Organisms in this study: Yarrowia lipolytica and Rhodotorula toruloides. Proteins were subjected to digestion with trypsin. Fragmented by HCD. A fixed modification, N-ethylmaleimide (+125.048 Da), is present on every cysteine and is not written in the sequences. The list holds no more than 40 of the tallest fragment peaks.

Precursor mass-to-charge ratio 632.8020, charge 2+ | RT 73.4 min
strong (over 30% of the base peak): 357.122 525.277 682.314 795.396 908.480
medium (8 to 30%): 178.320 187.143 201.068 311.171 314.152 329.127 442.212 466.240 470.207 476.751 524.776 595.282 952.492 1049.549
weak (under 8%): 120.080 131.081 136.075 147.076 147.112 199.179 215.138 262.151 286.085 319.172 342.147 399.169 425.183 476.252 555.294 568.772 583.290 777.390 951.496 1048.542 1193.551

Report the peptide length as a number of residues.
11 residues long.

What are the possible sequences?
#1 AGCILSEFGSR (near certain)

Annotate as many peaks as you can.
262.15: y(2) | 319.17: y(3) | 466.24: y(4) | 595.28: y(5) | 682.31: y(6) | 795.40: y(7) | 908.48: y(8) | 568.77: y(9)²⁺ | 1193.55: y(10) | 357.12: b(3) | 470.21: b(4) | 583.29: b(5) | 777.39: y(7)-H2O | 329.13: a(3) | 442.21: a(4) | 555.29: a(5) | 286.09: int GC | 314.15: int CI-CO | 342.15: int CI | 399.17: int GCI | 120.08: Imm-F

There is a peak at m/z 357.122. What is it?
What appears at m/z 357.122 is b(3), namely the first 3 residues (AGC), charge 1+.

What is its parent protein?
Nicotinate phosphoribosyltransferase (RHTO0S_05e08284g, A0A061ATB2, Rhodotorula toruloides), residues 177 to 187; number of other genes with the same peptide: 1.

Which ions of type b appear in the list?
b3, b4 and b5.